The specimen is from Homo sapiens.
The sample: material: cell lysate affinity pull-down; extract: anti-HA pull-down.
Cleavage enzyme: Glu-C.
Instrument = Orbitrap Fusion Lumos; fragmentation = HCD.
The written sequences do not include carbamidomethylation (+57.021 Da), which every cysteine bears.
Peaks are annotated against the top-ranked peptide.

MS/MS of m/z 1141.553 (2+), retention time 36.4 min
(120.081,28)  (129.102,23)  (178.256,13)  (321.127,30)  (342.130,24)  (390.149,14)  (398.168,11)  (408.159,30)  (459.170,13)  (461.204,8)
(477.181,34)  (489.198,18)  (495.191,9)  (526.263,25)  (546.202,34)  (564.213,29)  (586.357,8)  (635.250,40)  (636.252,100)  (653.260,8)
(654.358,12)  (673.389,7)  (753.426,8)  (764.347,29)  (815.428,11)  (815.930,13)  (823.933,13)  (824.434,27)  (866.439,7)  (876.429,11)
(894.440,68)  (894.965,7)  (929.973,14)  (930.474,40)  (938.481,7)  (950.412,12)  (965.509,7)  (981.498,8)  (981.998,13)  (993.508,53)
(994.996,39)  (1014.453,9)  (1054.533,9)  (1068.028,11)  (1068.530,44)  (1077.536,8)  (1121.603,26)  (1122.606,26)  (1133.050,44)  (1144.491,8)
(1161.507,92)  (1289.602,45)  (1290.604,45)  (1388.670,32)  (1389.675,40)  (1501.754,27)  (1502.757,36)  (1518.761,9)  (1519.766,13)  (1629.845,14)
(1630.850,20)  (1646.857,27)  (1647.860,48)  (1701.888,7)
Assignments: F immonium = 120.081, b2 = 321.127, internal-PDE = 342.130, b3-H2O = 390.149, internal-PNGE = 398.168, b3 = 408.159, b4-H2O = 477.181, internal-PDEF = 489.198, b4 = 495.191, internal-PNGEK = 526.263, b5-H2O = 564.213, b6-H2O = 635.250, y5 = 636.252, b6 = 653.260, y6 = 764.347, y14(2+) = 815.428, y14(2+) M+1 = 815.930, b15(2+) = 823.933, a8 = 866.439, b8-H2O = 876.429, b8 = 894.440, b17(2+) = 929.973, y8 = 950.412, a9 = 965.509, y18(2+) = 981.498, y18(2+) M+1 = 981.998, b9 = 993.508, b19(2+) = 1068.028, b10 = 1121.603, b10 M+1 = 1122.606, p-NH3(2+) = 1133.050, y10 = 1161.507, y11 = 1289.602, y11 M+1 = 1290.604, y12 = 1388.670, y12 M+1 = 1389.675, y13 = 1501.754, y13 M+1 = 1502.757, b14 = 1518.761, b14 M+1 = 1519.766, y14 = 1629.845, y14 M+1 = 1630.850, b15 = 1646.857, b15 M+1 = 1647.860
Rank 1: (+42.01)-MFSSSAKIVKPNGEKPDEFE
Estimated confidence: confident
Mods: acetylation on the N-terminus; Elemental formula: C101H156N24O34S; Bond coverage: 13 of 19; Protein match: Small ribosomal subunit protein eS7 (RPS7, P62081); Protein positions: 1-20; Observed mass: 2281.091 Da; Order not fixed by the main ion series: M1-F2, S5-A6, P11-N12, G13-E14, P16-D17, E18-F19